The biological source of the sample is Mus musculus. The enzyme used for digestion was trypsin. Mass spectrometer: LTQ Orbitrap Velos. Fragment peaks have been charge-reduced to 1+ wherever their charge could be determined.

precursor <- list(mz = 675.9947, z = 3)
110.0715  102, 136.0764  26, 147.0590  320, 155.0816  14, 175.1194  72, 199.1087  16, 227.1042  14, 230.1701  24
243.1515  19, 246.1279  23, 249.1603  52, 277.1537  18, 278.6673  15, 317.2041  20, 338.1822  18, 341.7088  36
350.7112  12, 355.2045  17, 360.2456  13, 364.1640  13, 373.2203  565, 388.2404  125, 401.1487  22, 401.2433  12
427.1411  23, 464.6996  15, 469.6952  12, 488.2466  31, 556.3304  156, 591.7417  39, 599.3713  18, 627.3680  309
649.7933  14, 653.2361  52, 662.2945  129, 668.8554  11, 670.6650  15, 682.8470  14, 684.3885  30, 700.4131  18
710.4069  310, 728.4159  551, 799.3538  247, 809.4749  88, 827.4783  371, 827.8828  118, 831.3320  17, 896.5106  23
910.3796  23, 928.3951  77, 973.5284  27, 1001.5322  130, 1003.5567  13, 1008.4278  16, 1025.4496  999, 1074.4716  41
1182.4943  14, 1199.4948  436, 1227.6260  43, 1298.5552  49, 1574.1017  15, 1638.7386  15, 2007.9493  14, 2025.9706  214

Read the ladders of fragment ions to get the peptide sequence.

In neutral form, the 3+ precursor at m/z 675.9947 has a mass of 2024.962 Da.

For the y series, read from the C-terminus and start from water plus a proton (19.018):
y1 175.1194: +156.1016 = R
y3 373.2203: +198.1009 = a gap, perhaps P + T
y4 488.2466: +115.0263 = D
y5 662.2945: +174.0479 = C(+71.04)
y6 799.3538: +137.0593 = H
y7 928.3951: +129.0413 = E
y8 1025.4496: +97.0545 = P
y9 1199.4948: +174.0452 = C(+71.04)
y10 1298.5552: +99.0604 = V
y(n) 1638.7386: +340.1834 = residues not identified by this step
Delta mass, final y ion to intact peptide (MH+): 387.23 = a gap, perhaps A + S, or G + T, after taking off the terminal +229.16

The b-ion series, read from the N-terminus, with a start of 1.007 (one proton):
b1 317.2041: +316.1968 = S with the terminal +229.16
b2 388.2404: +71.0363 = A
b4 556.3304: +168.0900 = a gap, perhaps A + P
b5 627.3680: +71.0376 = A
b6 728.4159: +101.0479 = T
b7 827.4783: +99.0624 = V
b8 1001.5322: +174.0539 = C(+71.04)
b10 1227.6260: +226.0938 = a gap, perhaps E + P

Combined: [+229.1629]-SA[168.0900]ATVC[+71.0371]PEHC[+71.0371]D[198.1009]R. These steps give only the mass of each gap.

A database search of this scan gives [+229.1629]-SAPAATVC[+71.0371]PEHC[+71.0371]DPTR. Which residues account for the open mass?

PA accounts for the 168.0900 gap (calc. 168.090).
PT accounts for the 198.1009 gap (calc. 198.100).
Calculated mass 2024.961 Da; observed 2024.962 Da.

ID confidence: 99%
What each peak is: 110.0715 immonium H, 175.1194 y1, 199.1087 int(PT), 227.1042 int(PE), 230.1701 tag ion, 317.2041 b1, 360.2456 a2, 364.1640 int(PEH), 373.2203 y3, 388.2404 b2, 401.1487 int(C[+71.0371]PE), 427.1411 int(HC[+71.0371]D), 464.6996 y7++, 488.2466 y4, 556.3304 b4, 591.7417 y9-NH3++, 599.3713 a5, 627.3680 b5, 653.2361 int(PEHC[+71.0371]D), 662.2945 y5, 682.8470 b11++, 710.4069 b6-H2O, 728.4159 b6, 799.3538 y6, 809.4749 b7-H2O, 827.4783 b7, 910.3796 y7-H2O, 928.3951 y7, 1001.5322 b8, 1008.4278 y8-NH3, 1025.4496 y8, 1199.4948 y9, 1227.6260 b10, 1298.5552 y10, 1638.7386 y14, 2025.9706 parent